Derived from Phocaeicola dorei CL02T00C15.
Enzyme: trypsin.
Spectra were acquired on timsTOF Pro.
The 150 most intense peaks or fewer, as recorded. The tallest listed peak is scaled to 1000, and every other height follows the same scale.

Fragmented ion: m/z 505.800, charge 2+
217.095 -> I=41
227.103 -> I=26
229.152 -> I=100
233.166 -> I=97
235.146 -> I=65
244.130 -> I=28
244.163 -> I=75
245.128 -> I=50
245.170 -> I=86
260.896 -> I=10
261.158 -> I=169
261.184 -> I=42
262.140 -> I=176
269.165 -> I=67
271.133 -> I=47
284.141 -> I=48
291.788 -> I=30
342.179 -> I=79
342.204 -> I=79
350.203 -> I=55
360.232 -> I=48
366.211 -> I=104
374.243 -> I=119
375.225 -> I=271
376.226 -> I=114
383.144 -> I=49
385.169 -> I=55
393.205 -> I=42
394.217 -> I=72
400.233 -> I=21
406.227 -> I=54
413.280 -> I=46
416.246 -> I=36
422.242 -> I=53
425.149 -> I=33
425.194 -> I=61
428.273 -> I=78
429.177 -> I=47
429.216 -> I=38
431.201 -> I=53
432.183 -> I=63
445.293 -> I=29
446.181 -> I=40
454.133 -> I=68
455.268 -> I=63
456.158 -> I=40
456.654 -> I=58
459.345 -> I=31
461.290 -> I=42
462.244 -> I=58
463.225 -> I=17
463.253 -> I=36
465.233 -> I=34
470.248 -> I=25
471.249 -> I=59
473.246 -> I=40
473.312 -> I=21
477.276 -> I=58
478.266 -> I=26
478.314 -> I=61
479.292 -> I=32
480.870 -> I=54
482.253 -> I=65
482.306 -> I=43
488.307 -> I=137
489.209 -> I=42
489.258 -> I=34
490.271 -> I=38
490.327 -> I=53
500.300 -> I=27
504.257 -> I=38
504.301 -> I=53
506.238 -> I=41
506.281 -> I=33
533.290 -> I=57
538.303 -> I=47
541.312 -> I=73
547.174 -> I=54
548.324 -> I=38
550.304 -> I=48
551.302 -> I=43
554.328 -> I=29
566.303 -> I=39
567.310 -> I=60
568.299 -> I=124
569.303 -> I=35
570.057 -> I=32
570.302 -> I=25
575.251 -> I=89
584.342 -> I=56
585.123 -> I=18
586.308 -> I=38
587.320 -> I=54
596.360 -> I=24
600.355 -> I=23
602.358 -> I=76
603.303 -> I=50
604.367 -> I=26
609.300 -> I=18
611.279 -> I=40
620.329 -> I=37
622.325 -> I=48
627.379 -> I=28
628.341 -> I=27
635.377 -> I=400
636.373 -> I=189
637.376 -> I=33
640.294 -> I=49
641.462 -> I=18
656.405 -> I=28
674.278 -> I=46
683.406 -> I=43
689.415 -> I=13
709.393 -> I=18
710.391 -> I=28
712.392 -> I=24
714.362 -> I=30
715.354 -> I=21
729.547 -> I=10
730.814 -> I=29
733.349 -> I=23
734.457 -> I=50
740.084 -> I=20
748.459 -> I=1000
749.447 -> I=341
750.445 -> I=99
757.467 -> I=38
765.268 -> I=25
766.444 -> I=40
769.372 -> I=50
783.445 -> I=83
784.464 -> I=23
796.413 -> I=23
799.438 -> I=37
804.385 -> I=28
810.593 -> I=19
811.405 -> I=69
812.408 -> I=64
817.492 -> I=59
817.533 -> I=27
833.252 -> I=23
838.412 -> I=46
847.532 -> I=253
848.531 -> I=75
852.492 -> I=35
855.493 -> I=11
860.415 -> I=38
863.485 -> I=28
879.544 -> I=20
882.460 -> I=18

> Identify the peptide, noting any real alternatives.
YVLFIIDK (very high, 99%)

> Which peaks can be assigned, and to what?
235.146,a2
244.130,y2-H2O
245.128,b2-H2O
262.140,y2
342.204,int IID
374.243,int LFI
375.225,y3
376.226,y3 isotope
473.312,int VLFI
488.307,y4
635.377,y5
748.459,y6
749.447,b6
750.445,b6 isotope
847.532,y7
848.531,y7 isotope

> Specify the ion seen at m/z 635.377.
The peak at m/z 635.377 belongs to y5, i.e. the last 5 residues (FIIDK), charge 1+.

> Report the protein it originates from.
Dipeptidyl-peptidase (GKD17_04620, A0A858XJG4), residues 699 to 706; the same sequence is also encoded elsewhere (other genes: 5).